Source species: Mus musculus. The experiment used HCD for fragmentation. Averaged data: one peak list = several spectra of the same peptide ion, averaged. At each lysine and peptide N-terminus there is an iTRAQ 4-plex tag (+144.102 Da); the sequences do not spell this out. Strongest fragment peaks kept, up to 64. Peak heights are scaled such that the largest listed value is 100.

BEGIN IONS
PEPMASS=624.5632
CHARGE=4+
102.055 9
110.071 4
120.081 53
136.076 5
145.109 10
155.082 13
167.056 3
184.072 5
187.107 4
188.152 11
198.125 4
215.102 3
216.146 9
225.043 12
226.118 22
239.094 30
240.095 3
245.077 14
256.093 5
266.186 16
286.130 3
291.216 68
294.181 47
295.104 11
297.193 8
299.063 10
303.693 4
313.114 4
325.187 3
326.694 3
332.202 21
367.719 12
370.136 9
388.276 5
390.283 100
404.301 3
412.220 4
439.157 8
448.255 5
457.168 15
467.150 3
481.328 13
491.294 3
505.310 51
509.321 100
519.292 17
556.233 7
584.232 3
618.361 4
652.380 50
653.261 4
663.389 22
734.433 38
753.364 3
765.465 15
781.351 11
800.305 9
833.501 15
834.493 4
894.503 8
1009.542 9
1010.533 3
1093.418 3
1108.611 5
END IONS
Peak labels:
ion	m/z
Imm-E	102.055
Imm-F	120.081
intact tag	145.109
PG internal	155.082
VS internal	187.107
a1	188.152
VD internal	215.102
b1	216.146
PGA internal	226.118
DE internal	245.077
y1	291.216
PPV internal	294.181
VPGA internal	325.187
y4++	326.694
y2	390.283
PGAVS internal	412.220
PPVPG internal	448.255
a4	481.328
y3	505.310
b4	509.321
PPVPGA internal	519.292
y4	652.380
b6	663.389
b7	734.433
y5	765.465
b8	833.501
b8 iso1	834.493
y6	894.503
y7	1009.542
y7 iso1	1010.533
y8	1108.611
Suggested sequence: APPVPGAVSGGS(ph)GEVDELFDVK
Match confidence: 0.60
Also possible: APPVPGAVS(ph)GGSGEVDELFDVK (confidence 0.40)
Positional isomers that this scan does not fully resolve.
Protein match: Coatomer subunit epsilon (Cope, O89079)
Location: 2-23